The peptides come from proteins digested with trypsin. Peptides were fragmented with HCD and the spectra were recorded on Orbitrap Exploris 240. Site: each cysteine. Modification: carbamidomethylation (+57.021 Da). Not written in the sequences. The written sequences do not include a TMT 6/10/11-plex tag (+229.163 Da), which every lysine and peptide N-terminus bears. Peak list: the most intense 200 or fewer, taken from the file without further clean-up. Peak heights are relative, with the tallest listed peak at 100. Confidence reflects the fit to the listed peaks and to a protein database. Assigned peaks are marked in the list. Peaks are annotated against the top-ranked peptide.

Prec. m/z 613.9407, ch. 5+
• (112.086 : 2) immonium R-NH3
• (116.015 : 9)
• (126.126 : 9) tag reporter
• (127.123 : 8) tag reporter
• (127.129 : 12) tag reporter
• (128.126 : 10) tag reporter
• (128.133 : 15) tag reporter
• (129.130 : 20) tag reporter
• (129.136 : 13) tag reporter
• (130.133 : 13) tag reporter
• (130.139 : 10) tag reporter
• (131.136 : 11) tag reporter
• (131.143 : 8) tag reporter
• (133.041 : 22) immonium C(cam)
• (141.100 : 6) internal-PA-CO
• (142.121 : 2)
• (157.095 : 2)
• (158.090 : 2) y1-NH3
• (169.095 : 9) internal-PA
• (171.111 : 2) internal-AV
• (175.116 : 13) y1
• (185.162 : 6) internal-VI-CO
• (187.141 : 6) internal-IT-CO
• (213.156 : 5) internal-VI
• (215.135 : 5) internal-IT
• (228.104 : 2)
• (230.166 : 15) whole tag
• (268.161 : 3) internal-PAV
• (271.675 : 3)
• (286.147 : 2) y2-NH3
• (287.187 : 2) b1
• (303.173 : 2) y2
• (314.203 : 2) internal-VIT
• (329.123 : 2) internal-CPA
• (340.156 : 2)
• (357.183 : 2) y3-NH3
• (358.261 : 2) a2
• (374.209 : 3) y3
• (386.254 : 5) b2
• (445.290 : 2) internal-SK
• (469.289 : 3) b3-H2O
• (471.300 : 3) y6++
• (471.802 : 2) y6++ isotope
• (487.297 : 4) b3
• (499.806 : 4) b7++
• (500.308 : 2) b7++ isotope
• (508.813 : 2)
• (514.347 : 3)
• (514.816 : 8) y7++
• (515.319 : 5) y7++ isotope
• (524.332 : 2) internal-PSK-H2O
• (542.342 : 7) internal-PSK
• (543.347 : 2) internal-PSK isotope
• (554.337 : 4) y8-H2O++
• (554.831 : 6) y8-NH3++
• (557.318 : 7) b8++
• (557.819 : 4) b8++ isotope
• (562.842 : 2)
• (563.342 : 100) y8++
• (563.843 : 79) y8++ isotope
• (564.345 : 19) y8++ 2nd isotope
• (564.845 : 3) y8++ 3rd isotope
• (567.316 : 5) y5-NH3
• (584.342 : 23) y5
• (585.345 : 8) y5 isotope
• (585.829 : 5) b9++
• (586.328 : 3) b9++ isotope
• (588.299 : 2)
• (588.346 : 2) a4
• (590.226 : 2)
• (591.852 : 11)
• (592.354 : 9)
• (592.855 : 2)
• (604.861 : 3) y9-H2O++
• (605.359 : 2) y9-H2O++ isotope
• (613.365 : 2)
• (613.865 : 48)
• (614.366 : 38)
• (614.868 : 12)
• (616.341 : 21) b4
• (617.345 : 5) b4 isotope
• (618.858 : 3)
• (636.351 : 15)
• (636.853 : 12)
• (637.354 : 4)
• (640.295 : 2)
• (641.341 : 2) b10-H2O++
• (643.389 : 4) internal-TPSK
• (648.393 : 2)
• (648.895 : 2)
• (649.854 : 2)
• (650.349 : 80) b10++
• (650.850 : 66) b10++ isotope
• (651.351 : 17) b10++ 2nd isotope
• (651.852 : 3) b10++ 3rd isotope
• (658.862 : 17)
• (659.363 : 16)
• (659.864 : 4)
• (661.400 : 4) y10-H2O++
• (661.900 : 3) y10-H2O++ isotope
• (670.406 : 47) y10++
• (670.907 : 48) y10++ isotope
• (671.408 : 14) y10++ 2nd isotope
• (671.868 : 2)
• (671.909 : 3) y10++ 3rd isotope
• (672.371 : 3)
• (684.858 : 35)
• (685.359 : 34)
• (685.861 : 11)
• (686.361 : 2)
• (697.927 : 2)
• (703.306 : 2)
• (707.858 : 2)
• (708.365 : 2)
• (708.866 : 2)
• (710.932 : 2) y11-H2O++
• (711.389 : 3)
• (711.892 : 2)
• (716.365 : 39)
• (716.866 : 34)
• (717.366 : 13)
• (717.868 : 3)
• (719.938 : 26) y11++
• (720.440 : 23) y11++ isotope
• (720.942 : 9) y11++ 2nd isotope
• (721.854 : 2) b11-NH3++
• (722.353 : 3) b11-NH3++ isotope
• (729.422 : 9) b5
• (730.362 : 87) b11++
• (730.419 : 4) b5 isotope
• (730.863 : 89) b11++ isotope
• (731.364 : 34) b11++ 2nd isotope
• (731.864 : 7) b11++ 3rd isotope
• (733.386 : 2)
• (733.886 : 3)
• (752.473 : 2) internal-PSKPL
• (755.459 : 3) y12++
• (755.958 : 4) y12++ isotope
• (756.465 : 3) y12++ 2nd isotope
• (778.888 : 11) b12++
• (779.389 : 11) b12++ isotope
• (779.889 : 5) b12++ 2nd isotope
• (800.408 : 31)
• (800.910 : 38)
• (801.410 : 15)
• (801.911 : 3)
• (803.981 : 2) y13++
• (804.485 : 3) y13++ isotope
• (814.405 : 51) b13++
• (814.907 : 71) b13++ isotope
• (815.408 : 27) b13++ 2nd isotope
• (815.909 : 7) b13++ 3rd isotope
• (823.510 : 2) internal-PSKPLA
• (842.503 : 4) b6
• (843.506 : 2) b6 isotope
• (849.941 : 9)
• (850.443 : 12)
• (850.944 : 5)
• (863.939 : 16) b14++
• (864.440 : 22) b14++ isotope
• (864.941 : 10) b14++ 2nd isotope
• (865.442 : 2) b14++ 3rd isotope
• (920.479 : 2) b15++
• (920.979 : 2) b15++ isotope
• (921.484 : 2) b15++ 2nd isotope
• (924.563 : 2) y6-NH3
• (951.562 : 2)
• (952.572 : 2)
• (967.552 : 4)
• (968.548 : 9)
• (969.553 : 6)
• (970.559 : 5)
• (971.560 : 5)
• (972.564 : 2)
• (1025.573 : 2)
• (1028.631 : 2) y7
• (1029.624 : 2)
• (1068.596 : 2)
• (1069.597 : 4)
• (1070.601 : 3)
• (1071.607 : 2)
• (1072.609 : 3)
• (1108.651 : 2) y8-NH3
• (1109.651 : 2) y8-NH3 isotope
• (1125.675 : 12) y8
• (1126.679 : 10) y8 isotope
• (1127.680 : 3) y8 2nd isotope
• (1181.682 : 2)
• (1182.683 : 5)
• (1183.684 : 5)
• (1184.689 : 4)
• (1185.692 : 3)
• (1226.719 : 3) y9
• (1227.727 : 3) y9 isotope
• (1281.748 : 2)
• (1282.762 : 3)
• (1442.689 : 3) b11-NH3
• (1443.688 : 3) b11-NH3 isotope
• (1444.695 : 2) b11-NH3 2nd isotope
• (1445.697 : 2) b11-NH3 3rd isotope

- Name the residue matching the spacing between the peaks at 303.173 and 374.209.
  The peaks are 71.036 apart, matching alanine (A) with residue mass 71.037.

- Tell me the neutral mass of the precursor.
  From (m/z − 1.00728) × 5 we get 3064.667 Da.

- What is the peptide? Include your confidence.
  GVTEILRDGECPAVITPSKPLAQR, high